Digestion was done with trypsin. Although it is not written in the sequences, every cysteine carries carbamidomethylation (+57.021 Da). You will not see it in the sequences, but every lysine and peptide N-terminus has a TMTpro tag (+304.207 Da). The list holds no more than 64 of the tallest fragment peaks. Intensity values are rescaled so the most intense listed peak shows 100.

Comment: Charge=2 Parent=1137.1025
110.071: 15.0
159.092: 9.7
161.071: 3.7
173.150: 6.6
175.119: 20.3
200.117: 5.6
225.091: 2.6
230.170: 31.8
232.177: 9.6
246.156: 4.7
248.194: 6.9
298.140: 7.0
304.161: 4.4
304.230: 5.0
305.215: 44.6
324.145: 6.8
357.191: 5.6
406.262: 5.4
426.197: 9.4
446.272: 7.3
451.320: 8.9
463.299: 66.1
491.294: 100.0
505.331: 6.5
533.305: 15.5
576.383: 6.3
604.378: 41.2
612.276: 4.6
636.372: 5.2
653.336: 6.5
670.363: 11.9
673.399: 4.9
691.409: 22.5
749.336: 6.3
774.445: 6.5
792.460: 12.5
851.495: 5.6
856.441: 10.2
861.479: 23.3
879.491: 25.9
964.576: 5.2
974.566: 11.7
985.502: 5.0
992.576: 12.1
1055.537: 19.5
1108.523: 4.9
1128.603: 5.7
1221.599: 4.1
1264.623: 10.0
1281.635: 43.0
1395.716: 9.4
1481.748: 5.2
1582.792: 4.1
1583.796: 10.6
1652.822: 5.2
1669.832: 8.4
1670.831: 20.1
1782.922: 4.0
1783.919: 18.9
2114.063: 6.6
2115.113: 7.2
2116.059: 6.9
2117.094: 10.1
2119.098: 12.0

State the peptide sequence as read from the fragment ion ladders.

Precursor: m/z 1137.1025; charge: 2+; neutral mass: 2272.190 Da.

y-ion series, C-terminus onward, starting at 19.018 (water plus a proton):
y1 175.119: +156.101 = R
y2 246.156: +71.037 = A
y4 446.272: +200.116 = a gap that fits L/I + S, or T + V (order open)
y5 533.305: +87.033 = S
y6 670.363: +137.058 = H
y7 856.441: +186.078 = W
y9 1055.537: +199.096 = a gap that fits A + Q (order open)
y11 1281.635: +226.098 = a gap that fits E + P (order open)
y13 1481.748: +200.113 = a gap that fits L/I + S, or T + V (order open)
y14 1582.792: +101.044 = T
y15 1669.832: +87.040 = S
y16 1782.922: +113.090 = L/I
Remainder from the last y ion to MH+: 490.28 = W with the terminal +304.21

b ions in order from the N-terminus, measured from a proton (1.007):
b1 491.294: +490.287 = W with the terminal +304.21
b2 604.378: +113.084 = L/I
b3 691.409: +87.031 = S
b4 792.460: +101.051 = T
b5 879.491: +87.031 = S
b6 992.576: +113.085 = L/I

Putting the steps together: WLSTSL(226.098 Da)(199.096 Da)WHS(200.116 Da)AR. This is not a full sequence. Mass does not tell L from I, so L stands for either.

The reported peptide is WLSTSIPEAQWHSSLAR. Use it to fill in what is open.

PE weighs 226.095, for the gap of 226.098.
AQ weighs 199.096, for the gap of 199.096.
SL weighs 200.116, for the gap of 200.116.
Total: 2272.193 Da calculated, 2272.190 Da from the precursor.

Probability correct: 0.99
What each peak is: y1 (175.119) | y2 (246.156) | y4 (446.272) | y5 (533.305) | y6 (670.363) | y7 (856.441) | y9 (1055.537) | y11 (1281.635) | y13 (1481.748) | y14 (1582.792) | y15 (1669.832) | y16 (1782.922) | b1 (491.294) | b2 (604.378) | b3 (691.409) | b4 (792.460) | b5 (879.491) | b6 (992.576) | y6-NH3 (653.336) | b3-H2O (673.399) | b4-H2O (774.445) | b5-H2O (861.479) | b6-H2O (974.566) | a1 (463.299) | a2 (576.383) | a5 (851.495) | a6 (964.576) | internal PEA (298.140) | internal WH (324.145) | internal PEAQ (426.197) | internal PEAQW (612.276) | internal PEAQWH (749.336) | immonium H (110.071) | immonium W (159.092) | intact tag (305.215)